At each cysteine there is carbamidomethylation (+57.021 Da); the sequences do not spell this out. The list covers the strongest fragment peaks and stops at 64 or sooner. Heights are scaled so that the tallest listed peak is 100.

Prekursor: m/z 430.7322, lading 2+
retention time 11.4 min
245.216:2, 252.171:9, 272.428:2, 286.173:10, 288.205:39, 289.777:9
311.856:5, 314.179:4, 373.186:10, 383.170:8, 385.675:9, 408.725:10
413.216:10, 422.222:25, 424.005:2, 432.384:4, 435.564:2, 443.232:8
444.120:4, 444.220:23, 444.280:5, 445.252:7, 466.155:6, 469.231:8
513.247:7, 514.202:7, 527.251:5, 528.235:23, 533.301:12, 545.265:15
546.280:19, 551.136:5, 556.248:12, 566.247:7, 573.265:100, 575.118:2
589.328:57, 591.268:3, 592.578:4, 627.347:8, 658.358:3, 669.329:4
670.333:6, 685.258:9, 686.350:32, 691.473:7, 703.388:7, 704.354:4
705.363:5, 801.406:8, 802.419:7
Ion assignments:
288.205  y2
589.328  y5
704.354  y6
373.186  b3
444.220  b4
573.265  b5
686.350  b6
669.329  b6-NH3
658.358  a6
422.222  precursor-NH3(2+)
Top hit: RDTAEIR, probability 85%; else RDTAELR, probability 10%
Leucine and isoleucine cannot be told apart here.
Error: -1.5 ppm
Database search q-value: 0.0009
Observed mass: 859.450 Da

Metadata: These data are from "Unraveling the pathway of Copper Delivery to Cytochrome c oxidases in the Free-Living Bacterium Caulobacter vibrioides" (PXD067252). Taxonomy: Caulobacter vibrioides NA1000. Conditions of this sample: strain: NA1000; material: whole cells. Enzyme used for proteolysis: trypsin. Note that the instrument was timsTOF Pro.